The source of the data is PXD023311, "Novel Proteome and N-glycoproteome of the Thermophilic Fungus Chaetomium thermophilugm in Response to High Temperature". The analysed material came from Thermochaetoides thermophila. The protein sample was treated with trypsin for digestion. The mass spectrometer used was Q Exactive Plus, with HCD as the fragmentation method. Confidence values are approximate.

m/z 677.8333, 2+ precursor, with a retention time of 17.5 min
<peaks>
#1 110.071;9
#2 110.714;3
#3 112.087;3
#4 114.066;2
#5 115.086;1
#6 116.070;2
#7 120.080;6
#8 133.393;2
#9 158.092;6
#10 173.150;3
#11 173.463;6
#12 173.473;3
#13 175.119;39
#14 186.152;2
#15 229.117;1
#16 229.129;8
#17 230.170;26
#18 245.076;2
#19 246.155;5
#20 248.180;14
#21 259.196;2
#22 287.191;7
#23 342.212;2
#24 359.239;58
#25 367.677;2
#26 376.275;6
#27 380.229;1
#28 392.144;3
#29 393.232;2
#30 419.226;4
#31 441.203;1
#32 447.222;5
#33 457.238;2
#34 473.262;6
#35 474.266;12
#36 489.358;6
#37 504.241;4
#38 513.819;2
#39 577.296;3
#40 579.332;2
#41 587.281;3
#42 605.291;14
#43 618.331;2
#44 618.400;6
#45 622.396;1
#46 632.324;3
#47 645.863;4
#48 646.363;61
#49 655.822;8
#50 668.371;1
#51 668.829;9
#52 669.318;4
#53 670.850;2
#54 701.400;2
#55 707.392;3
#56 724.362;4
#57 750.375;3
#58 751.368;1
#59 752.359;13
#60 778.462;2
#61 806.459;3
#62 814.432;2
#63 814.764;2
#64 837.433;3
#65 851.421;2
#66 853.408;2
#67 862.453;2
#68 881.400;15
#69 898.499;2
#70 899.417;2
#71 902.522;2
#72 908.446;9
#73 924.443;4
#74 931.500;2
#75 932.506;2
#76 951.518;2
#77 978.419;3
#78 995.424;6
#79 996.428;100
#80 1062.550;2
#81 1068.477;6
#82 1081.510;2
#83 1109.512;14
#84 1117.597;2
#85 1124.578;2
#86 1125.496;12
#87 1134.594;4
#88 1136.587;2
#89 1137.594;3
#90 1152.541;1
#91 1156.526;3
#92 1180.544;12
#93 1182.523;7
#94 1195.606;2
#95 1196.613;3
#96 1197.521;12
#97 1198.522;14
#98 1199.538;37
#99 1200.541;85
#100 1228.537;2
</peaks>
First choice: [+229.1629]-GC[+57.0215]GTFEDIAR - firm
Formula: C54[13C]4H92N15[15N]O19S
Calculated monoisotopic mass: 1353.6550 Da
Matched intensity: 51%
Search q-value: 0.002
Organism: Chaetomium thermophilum
Stretches of unproven order: none
Peak labels:
y_1 175.119
y_2 246.155
y_3 359.239
y_4 474.266
y_6 750.375
y_7 851.421
y_8 908.446
y_9 1068.477
b_1 287.191
b_2 447.222
b_3 504.241
b_4 605.291
b_5 752.359
b_6 881.400
b_7 996.428
b_8 1109.512
b_9 1180.544
y_1-NH3 158.092
y_2-NH3 229.129
y_3-NH3 342.212
y_4-NH3 457.238
b_4-H2O 587.281
b_7-H2O 978.419
a_1 259.196
a_2 419.226
a_4 577.296
a_5 724.362
a_6 853.408
a_8 1081.510
precursor-H2O++ 668.829
precursor-NH3++ 669.318
internal DI 229.117
internal ED 245.076
internal FED 392.144
immonium R-NH3 112.087
immonium F 120.080
cleaved tag 230.170